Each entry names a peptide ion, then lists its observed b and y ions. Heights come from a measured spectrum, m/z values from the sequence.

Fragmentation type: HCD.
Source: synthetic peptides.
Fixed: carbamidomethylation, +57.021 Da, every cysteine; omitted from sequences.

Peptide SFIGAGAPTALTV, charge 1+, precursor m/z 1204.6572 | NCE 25
403.255 1 y_4
476.250 2 b_5
533.272 4 b_6
601.356 100 y_6
604.309 25 b_7
672.393 8 y_7
701.362 2 b_8
729.414 6 y_8
800.451 3 y_9
802.409 5 b_9
857.473 9 y_10
873.446 16 b_10
970.557 4 y_11
986.531 18 b_11
1087.578 8 b_12

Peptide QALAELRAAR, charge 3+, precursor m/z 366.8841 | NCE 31
175.119 14 y_1
200.103 8 b_2
246.156 2 y_2
293.693 28 y_5++
317.193 5 y_3
358.214 6 y_6++
393.733 66 y_7++
450.275 65 y_8++
485.793 100 y_9++
786.458 1 y_7

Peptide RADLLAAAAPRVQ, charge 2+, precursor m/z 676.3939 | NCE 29
147.076 11 y_1
228.146 7 b_2
246.145 6 y_2
343.172 100 b_3
356.211 3 b_7++
391.730 3 b_8++
427.248 2 b_9++
456.257 8 b_4
499.299 9 y_4
553.825 55 b_11++
562.825 2 y_11++
569.341 7 b_5
570.336 7 y_5
603.359 32 b_12++
640.378 9 b_6
641.373 12 y_6
711.415 10 b_7
712.410 14 y_7
782.452 16 b_8
783.447 21 y_8
853.489 43 b_9
896.531 13 y_9
1009.615 81 y_10
1124.642 7 y_11
1195.679 10 y_12